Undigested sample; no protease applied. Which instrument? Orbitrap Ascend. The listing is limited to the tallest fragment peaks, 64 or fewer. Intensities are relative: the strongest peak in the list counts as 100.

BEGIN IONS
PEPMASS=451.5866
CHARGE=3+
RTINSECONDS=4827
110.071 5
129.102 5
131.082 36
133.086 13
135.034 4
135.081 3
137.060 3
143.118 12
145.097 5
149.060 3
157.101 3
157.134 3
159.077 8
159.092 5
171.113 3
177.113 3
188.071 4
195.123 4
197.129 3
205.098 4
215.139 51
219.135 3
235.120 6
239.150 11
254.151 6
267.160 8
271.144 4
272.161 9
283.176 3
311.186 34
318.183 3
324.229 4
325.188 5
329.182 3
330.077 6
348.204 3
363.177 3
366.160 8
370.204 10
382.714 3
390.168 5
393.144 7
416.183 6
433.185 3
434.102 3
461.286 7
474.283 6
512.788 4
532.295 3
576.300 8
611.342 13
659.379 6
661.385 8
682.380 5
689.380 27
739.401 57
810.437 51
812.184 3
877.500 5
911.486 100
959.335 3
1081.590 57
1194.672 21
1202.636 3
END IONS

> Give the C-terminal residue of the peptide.
The residue is tryptophan (W).

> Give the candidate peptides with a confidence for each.
1. SALGITAGAHRLW	90%

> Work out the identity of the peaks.
911.486 (y8), 739.401 (y6), 1081.590 (y10), 810.437 (y7), 215.139 (int. IT), 131.082 (a2), 1194.672 (y11), 611.342 (y4), 143.118 (int. LG-CO), 370.204 (y6++), 272.161 (b3), 159.077 (b2), 254.151 (b3-H2O), 474.283 (y3), 110.071 (imm(H)), 682.380 (y5), 159.092 (imm(W)), 512.788 (y9++), 205.098 (y1), 532.295 (y10-H2O++), 318.183 (y2), 197.129 (int. IT-H2O), 329.182 (b4), 171.113 (int. LG)